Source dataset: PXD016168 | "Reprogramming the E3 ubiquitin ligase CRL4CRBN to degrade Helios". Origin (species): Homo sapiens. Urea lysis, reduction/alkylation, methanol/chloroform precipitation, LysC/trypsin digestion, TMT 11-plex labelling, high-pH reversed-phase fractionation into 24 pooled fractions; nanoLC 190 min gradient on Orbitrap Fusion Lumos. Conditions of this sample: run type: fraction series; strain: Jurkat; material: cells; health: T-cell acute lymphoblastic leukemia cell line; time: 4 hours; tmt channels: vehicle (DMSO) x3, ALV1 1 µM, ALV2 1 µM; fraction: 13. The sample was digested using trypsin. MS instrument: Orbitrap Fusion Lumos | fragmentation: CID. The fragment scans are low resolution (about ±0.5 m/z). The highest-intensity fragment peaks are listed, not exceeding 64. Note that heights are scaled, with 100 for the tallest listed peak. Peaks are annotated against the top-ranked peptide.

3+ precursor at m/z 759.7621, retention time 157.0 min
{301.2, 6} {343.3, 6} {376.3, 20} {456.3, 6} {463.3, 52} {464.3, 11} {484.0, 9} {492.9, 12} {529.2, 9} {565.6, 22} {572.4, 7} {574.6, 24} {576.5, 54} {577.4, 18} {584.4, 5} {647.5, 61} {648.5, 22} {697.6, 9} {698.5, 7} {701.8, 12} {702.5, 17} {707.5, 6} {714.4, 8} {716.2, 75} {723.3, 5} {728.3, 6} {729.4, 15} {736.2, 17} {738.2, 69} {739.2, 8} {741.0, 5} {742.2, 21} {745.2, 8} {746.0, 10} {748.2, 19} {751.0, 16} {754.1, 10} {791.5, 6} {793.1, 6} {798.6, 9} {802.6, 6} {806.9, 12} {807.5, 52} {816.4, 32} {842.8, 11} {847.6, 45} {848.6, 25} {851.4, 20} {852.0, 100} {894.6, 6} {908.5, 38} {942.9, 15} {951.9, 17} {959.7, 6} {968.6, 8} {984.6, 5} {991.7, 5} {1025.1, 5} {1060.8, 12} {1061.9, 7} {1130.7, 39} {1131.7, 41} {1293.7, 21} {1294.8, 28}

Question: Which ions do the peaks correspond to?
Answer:
| m/z | ion |
|---|---|
| 376.3 | y1 |
| 463.3 | y2 |
| 576.5 | y3 |
| 647.5 | y4 |
| 847.6 | y6 |
| 984.6 | y7 |
| 492.9 | y7²⁺ |
| 574.6 | y8²⁺ |
| 343.3 | b1 |
| 456.3 | b2 |
| 584.4 | b3 |
| 697.6 | b4 |
| 798.6 | b5 |
| 1130.7 | b8 |
| 1293.7 | b9 |
| 716.2 | b10²⁺ |
| 816.4 | b12²⁺ |
| 851.4 | b13²⁺ |
| 908.5 | b14²⁺ |
| 951.9 | b15²⁺ |
| 754.1 | precursor-H2O³⁺ |
| 464.3 | y2+i |
| 577.4 | y3+i |
| 648.5 | y4+i |
| 848.6 | y6+i |

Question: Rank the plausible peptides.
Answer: [TMT6plex]-IIQITC[Carbamidomethyl]GDYHSLALSK[TMT6plex] - 0.99

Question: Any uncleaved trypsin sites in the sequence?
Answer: The peptide contains none.

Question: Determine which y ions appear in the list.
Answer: y1, y2, y3, y4, y6, y7 and y8.

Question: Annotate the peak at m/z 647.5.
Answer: m/z 647.5 represents y4, namely the last 4 residues (ALSK), charge 1+.

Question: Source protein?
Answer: E3 ISG15--protein ligase HERC5 (HERC5, Q9UII4), residues 140 to 155.